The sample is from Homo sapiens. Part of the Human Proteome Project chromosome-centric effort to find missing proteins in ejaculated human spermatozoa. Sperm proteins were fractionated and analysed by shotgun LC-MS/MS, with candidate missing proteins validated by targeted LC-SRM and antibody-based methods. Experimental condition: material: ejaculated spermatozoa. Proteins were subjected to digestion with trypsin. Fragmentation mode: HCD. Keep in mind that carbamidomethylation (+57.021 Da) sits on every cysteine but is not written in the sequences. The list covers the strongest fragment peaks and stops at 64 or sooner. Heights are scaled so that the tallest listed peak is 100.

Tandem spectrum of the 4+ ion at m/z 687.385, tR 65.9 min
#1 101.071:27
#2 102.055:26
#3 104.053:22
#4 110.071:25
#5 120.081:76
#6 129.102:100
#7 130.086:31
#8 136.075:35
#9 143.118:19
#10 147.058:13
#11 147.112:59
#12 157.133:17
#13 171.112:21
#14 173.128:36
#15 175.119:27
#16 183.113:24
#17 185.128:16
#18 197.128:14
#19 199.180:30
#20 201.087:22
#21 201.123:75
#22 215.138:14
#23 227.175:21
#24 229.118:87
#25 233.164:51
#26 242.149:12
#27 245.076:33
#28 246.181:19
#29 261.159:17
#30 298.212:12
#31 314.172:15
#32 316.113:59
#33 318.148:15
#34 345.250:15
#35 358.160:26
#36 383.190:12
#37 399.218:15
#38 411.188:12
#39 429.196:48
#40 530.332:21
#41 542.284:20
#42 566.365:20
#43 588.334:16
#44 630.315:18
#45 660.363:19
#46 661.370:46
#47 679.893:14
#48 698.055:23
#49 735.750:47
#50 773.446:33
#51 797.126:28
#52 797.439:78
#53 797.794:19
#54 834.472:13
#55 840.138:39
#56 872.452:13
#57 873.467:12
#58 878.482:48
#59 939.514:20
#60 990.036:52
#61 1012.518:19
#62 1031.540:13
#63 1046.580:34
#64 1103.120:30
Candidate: IDEAILITWTKRFKASGVEGADVVK
Est. probability: 0.99
Modifications: none
Theoretical neutral mass: 2745.5065 Da
Intensity explained: 69%
Backbone bonds with an ion: 14 of 24
Source protein: Hexokinase-1 (HK1, P19367)
Organism: Homo sapiens
Order taken from the database: W9-K14, A15-S16, G17-E19, G20-D22
Peak identities: {"102.055": "immonium E", "120.081": "immonium F", "129.102": "y1-H2O", "130.086": "y1-NH3", "147.112": "y1", "157.133": "AI-CO internal", "173.128": "y3++", "185.128": "AI internal", "197.128": "IT-H2O internal", "199.180": "IL-CO internal", "201.087": "EA internal", "201.123": "a2", "215.138": "IT internal", "227.175": "IL internal", "229.118": "b2", "245.076": "DE internal", "246.181": "y2", "298.212": "AIL internal", "314.172": "EAI internal", "316.113": "DEA internal", "345.250": "y3", "358.160": "b3", "411.188": "b4-H2O", "429.196": "b4", "542.284": "b5", "588.334": "y6", "660.363": "y18+++", "698.055": "y19+++", "735.750": "y20+++", "773.446": "y21+++", "797.126": "y22+++", "840.138": "y23+++", "873.467": "y9", "878.482": "y24+++", "939.514": "y17++", "990.036": "y18++", "1031.540": "y11", "1046.580": "y19++", "1103.120": "y20++"}